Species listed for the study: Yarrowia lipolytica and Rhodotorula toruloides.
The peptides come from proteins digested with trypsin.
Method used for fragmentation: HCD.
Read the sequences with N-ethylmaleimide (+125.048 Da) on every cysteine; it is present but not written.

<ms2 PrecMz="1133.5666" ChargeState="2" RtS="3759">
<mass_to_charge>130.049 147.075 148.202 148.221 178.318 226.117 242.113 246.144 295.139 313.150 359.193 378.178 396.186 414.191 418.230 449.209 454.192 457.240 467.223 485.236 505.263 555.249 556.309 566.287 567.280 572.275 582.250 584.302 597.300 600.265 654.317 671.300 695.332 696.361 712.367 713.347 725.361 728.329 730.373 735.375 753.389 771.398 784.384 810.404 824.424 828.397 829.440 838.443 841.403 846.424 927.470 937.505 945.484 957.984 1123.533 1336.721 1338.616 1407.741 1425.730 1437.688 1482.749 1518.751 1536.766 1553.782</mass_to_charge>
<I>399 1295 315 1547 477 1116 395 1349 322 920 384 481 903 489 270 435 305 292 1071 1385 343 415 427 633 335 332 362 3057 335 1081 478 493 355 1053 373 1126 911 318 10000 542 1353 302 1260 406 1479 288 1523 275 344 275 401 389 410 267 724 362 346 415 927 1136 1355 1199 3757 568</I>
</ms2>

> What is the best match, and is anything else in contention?
GDEQGLIAGPGQGSAVVPQSTAVQ
P(correct): 99%
Next best: nothing close

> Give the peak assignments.
130.05	y1-NH3
147.08	y1
226.12	internal PQ
246.14	y2
295.14	internal PQS-H2O
313.15	internal PQS
359.19	internal STAV
418.23	y4
485.24	internal PQSTA
505.26	y5
582.25	b6-H2O
584.30	internal PQSTAV
600.27	b6
695.33	b7-H2O
712.37	y7-H2O
713.35	b7
730.37	y7
784.38	b8
829.44	y8
841.40	b9
1123.53	b12
1338.62	b15
1407.74	y15-H2O
1425.73	y15
1437.69	b16
1482.75	y16
1518.75	b17-H2O
1536.77	b17
1553.78	y17

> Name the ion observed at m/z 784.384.
The peak at m/z 784.384 is assigned to b8, which represents the first 8 residues (GDEQGLIA), charge 1+.

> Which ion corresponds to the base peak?
You are looking at y7 at m/z 730.373, which corresponds to the last 7 residues (PQSTAVQ), charge 1+.